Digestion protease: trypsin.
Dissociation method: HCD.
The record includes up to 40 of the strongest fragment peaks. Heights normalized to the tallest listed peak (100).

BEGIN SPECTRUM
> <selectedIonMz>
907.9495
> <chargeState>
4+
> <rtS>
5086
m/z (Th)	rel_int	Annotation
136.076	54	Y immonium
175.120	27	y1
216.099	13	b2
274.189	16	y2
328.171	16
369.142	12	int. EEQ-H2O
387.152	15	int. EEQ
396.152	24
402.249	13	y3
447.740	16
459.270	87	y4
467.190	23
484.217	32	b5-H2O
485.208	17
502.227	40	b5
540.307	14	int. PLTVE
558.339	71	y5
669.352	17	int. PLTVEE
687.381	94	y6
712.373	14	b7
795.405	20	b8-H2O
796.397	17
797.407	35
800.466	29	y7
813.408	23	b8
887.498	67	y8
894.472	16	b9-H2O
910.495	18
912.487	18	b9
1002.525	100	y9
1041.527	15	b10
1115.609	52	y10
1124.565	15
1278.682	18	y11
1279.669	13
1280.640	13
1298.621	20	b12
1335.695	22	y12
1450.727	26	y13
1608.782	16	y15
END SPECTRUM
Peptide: QSQSAPLTVEEQIMTIYTGTN(+0.98)GYLDSLEVGQVR - 95%
Modifications: deamidation on N21
Chemical formula: C156H250N40O57S
Precursor error: +2.1 ppm
Explained intensity: 82%
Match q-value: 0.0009
Observed mass: 3627.769 Da